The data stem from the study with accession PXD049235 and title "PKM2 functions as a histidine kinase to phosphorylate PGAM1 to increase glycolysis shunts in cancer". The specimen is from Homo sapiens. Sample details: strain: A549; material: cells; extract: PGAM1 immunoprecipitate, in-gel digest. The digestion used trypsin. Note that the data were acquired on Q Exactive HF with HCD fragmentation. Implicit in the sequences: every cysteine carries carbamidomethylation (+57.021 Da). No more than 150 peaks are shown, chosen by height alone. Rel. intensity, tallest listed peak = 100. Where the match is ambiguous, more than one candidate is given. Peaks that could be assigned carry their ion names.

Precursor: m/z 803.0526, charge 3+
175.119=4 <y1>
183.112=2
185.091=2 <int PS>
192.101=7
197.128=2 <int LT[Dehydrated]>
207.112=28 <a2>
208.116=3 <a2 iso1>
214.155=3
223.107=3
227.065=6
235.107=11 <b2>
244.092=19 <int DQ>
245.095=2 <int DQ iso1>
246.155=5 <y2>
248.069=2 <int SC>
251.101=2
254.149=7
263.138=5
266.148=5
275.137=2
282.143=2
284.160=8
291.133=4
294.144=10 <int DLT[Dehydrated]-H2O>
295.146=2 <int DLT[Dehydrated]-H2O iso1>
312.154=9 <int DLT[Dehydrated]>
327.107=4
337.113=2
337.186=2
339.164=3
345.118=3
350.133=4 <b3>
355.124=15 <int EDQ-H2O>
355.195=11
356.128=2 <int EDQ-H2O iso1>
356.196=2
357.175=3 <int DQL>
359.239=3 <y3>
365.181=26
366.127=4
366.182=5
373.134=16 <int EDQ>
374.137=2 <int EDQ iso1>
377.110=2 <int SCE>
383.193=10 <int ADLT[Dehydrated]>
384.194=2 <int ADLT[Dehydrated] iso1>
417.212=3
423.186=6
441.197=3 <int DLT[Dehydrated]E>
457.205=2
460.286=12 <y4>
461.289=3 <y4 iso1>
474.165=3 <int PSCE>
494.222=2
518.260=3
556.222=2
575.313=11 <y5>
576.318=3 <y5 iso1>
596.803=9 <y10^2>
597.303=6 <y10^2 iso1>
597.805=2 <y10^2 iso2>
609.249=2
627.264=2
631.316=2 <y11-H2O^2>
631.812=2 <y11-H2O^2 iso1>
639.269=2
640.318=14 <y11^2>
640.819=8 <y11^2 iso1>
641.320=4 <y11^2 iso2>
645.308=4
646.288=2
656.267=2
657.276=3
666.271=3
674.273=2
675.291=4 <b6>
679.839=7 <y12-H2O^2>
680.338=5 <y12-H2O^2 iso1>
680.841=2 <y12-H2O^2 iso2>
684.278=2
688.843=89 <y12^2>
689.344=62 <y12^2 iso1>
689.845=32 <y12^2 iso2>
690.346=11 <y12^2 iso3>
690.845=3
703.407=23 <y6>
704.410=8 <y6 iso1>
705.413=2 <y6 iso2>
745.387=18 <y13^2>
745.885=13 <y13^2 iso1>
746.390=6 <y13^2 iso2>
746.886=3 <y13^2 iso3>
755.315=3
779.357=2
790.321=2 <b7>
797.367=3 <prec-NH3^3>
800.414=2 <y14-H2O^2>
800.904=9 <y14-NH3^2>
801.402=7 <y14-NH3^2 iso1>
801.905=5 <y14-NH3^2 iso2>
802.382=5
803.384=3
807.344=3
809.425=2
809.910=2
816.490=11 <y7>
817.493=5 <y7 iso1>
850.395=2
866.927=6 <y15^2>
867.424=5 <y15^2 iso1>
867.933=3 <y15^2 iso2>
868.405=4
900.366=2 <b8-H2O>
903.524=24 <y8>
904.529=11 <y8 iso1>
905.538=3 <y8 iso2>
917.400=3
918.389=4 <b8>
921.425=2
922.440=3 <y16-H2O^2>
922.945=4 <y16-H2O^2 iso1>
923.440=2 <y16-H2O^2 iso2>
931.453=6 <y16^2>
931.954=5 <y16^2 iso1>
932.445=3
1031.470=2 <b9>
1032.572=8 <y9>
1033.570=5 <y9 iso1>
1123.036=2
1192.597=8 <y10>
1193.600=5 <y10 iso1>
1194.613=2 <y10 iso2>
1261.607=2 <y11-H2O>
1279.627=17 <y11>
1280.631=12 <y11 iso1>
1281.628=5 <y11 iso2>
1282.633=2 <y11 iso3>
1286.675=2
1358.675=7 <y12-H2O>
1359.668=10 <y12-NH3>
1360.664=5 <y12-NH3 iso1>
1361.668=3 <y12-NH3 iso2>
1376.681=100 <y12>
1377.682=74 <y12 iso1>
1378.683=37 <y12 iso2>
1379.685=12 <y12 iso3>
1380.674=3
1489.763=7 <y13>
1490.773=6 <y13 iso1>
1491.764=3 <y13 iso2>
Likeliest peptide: YADLT[Dehydrated]EDQLPSCESLKDTIAR [75%] or YADLTE[Dehydrated]DQLPSCESLKDTIAR [10%]
Measured neutral mass: 2406.136 Da